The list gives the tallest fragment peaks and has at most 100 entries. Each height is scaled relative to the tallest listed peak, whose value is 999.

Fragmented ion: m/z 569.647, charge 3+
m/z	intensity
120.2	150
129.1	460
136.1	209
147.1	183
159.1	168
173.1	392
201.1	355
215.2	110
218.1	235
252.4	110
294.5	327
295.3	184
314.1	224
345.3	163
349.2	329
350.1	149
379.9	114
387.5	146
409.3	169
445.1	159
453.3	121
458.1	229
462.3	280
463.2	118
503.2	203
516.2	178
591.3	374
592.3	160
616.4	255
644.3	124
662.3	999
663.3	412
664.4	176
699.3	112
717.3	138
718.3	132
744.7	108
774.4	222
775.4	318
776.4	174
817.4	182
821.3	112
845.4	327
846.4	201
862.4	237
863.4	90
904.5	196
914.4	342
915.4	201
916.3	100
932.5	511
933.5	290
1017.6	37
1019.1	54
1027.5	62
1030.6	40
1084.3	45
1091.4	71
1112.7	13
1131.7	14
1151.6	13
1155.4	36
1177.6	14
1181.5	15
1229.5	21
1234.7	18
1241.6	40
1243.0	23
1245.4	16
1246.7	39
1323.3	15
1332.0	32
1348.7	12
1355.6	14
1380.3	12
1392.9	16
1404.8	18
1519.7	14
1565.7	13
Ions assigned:
147.1	y1 +K
218.1	y2 +A
349.2	y3 +M
462.3	y4 +I
591.3	y5 +E
662.3	y6 +A
775.4	y7 +L
862.4	y8 +S
1091.4	y11 +TGA
503.2	b4
252.4	b4++
616.4	b5 +I
717.3	b6 +T
774.4	b7 +G
845.4	b8 +A
932.5	b9 +S
129.1	y1-H2O
201.1	y2-NH3
644.3	y6-H2O
699.3	b6-H2O
1027.5	b10-H2O
1017.6	a10
463.2	y4 iso1
592.3	y5 iso1
663.3	y6 iso1
776.4	y7 iso1
846.4	b8 iso1
863.4	y8 iso1
Rank 1: FQRAITGASLAEIMAK [firm, 99%]
Mods: none
Elemental formula: C75H127N21O22S
Calculated mass: 1705.9185 Da
Intensity explained: 56%
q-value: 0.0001
Observed mass: 1705.919 Da
Order not shown by the fragments: F1-A4

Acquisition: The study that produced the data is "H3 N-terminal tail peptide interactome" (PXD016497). The analysed material came from Xenopus laevis. Experimental condition: material: egg extract; extract: biotinylated H3.3 N-terminal tail peptide pull-down, streptavidin beads. Digested with trypsin. Fragment spectra were generated by HCD and measured on Orbitrap Fusion. Fragment tolerance: 0.5 m/z.